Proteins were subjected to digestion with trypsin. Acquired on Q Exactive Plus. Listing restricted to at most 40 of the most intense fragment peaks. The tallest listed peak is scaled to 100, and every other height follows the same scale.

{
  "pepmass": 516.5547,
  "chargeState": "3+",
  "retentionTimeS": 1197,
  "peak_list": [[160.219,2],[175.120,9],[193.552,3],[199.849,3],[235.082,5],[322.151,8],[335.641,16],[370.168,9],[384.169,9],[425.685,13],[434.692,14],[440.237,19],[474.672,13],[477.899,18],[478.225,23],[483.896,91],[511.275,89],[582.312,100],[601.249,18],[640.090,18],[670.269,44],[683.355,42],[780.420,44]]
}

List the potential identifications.
[Gln->pyro-Glu]-QTHNHS[Phospho]PTAAQHR
Certainty: near certain, 98%

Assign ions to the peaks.
582.31 is y5, 483.90 is parent-H3PO4(3+), 511.28 is y4, 780.42 is y7, 670.27 is b6-H3PO4, 683.36 is y6, 440.24 is y3, 601.25 is b5, 335.64 is b6-H3PO4(2+), 434.69 is b8-H3PO4(2+), 474.67 is b8-H2O(2+), 175.12 is y1, 384.17 is b7-H3PO4(2+), 322.15 is a3

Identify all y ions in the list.
y1, y3, y4, y5, y6 and y7.